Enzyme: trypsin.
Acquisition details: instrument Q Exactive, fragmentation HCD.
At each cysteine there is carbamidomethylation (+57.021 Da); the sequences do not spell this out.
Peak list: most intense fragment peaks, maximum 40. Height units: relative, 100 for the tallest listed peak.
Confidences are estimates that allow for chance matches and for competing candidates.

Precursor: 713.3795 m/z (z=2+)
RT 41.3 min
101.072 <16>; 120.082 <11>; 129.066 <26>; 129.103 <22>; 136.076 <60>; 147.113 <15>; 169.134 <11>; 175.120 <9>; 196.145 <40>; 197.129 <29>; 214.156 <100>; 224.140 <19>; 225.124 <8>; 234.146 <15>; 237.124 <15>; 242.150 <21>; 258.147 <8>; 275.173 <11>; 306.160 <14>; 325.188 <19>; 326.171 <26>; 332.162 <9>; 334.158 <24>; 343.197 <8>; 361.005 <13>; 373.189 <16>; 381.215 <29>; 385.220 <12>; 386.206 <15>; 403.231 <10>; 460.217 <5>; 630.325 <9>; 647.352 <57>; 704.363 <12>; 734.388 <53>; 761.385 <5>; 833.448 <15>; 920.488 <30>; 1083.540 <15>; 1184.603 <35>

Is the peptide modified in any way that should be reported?
Nope.

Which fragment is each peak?
y1 +K 147.11, y2 +Q 275.17, y3 +Q 403.23, y5 +PF 647.35, y6 +S 734.39, y7 +V 833.45, y8 +S 920.49, y9 +Y 1083.54, y10 +T 1184.60, b2 +QI 242.15, b3 +T 343.20, y1-H2O 129.10, y2-NH3 258.15, y3-H2O 385.22, y3-NH3 386.21, y5-NH3 630.33, b2-H2O 224.14, b2-NH3 225.12, b3-H2O 325.19, b3-NH3 326.17, b7-H2O 761.39, a1 101.07, a2 214.16, prec-H2O++ 704.36, SPF internal 332.16, PFQ internal 373.19, SPFQ internal 460.22, immonium F 120.08, immonium Y 136.08

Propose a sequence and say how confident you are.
{"QITYSVSPFQQK": "firm, 99%"}

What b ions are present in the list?
b2 and b3.